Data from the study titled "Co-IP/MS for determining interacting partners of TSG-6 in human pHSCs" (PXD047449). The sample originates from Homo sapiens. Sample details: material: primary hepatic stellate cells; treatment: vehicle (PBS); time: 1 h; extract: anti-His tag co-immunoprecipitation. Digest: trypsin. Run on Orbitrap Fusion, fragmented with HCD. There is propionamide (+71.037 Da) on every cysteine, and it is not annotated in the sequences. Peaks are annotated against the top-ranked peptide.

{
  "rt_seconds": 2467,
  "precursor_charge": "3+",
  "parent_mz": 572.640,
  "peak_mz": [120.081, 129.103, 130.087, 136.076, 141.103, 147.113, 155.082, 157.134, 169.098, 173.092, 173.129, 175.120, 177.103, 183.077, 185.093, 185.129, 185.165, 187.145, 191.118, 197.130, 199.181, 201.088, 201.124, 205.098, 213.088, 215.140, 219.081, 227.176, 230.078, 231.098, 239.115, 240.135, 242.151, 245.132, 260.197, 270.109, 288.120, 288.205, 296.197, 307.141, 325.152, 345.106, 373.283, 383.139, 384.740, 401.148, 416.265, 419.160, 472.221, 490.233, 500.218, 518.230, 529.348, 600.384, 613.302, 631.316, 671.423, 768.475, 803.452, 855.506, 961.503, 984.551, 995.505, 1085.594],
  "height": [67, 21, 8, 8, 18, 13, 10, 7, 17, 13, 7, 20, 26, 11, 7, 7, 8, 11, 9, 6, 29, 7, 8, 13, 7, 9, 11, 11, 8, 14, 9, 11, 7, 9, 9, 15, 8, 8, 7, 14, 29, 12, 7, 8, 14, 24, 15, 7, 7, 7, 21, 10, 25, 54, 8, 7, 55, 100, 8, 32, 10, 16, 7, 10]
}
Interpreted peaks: 141.10 -> int. PA-CO, 157.13 -> int. AL-CO, 169.10 -> int. PA, 173.09 -> a2, 175.12 -> y1, 183.08 -> b2-H2O, 185.09 -> int. SP, 185.13 -> int. AL, 187.15 -> int. IT-CO, 197.13 -> int. IT-H2O, 201.09 -> b2, 213.09 -> int. TE-H2O, 215.14 -> int. IT, 219.08 -> int. SM, 231.10 -> int. TE, 240.14 -> int. PAA, 242.15 -> int. LQ, 270.11 -> b3-H2O, 288.12 -> b3, 288.21 -> y2, 384.74 -> y7^2+, 401.15 -> b4-H2O, 416.27 -> y3, 419.16 -> b4, 490.23 -> a5, 500.22 -> b5-H2O, 518.23 -> b5, 529.35 -> y4, 600.38 -> y5, 613.30 -> b6-H2O, 631.32 -> b6, 671.42 -> y6, 768.48 -> y7, 855.51 -> y8, 984.55 -> y9, 1085.59 -> y10
Match: EASMVITESPAALQLR
Probability correct: 99%
Not ruled out: none close
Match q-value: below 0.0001
Protein match: Stomatin (STOM, P27105)
Protein positions: 236-251